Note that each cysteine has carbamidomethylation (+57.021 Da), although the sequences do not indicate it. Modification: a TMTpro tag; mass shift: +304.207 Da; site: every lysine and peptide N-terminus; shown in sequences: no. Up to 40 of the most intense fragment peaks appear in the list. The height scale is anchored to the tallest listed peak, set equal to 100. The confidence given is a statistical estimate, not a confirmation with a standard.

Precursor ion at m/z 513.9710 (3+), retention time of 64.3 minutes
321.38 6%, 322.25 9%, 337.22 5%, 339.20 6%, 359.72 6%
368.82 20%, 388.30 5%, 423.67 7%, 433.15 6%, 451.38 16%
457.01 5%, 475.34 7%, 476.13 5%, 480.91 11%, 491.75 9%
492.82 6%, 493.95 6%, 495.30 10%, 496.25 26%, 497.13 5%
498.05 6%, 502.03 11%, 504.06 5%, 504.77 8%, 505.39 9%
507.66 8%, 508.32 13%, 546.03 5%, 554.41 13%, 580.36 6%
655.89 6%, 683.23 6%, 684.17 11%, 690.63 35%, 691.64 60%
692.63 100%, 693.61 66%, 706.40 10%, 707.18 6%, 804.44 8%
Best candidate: QELEREK (confidence 0.35); or QEELERK (confidence 0.15); or QREELEK (confidence 0.05); or something unlisted (confidence 0.45)
Neutral mass: 1538.891 Da
Marked peaks, taking the likeliest candidate: 368.82 = y3^2 | 451.38 = y1 | 480.91 = b5^2 or y5-H2O^2 | 508.32 = prec-H2O^3 | 554.41 = y6^2 | 580.36 = y2 | 804.44 = b4

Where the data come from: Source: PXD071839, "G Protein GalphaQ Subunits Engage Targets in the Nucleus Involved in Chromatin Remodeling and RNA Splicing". Sample organism: Homo sapiens. Experimental condition: strain: HEK293A; material: cells; extract: streptavidin pulldown of biotinylated proteins; multiplexed conditions: Galphaq(Q209L)-TurboID, Galphaq(wild type)-TurboID, TurboID-CaaX control. The digest was prepared with trypsin. Spectra were acquired by CID fragmentation; the instrument was Orbitrap Fusion. The fragment scans are low resolution (about ±0.5 m/z).